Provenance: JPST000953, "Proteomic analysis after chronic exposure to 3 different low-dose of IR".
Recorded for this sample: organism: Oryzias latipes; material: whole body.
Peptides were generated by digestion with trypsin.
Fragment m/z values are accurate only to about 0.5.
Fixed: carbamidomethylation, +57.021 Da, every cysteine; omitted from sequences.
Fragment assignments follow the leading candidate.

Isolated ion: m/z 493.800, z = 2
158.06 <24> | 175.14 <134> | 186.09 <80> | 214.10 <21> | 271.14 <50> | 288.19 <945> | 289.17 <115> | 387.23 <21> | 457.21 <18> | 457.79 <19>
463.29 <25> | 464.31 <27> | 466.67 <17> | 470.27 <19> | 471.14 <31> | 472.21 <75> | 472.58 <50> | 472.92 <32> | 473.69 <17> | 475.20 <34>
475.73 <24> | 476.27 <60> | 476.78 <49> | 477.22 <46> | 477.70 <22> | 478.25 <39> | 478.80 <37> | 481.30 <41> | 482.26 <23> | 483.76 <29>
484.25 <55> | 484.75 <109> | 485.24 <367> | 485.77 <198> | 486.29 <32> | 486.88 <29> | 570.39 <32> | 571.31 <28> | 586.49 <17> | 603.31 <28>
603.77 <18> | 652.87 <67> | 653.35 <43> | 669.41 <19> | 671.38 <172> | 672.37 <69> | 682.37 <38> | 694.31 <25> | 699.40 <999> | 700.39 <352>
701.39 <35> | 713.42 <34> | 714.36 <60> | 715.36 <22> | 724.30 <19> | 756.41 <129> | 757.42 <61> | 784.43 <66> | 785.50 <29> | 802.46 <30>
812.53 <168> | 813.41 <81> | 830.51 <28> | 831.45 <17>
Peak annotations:
a7: 671.38
y1 or b2: 175.14
y2 or b3: 288.19
y6 or b7: 699.40
y7 or b8: 812.53
p-H2O²⁺: 485.24
p-NH3²⁺: 485.77
Top candidate: SSLINAILR - 0.85
Mods: none | Bond coverage: 0 of 8 | Precursor neutral mass: 985.585 Da | Residues whose order the peaks leave open: S1-R9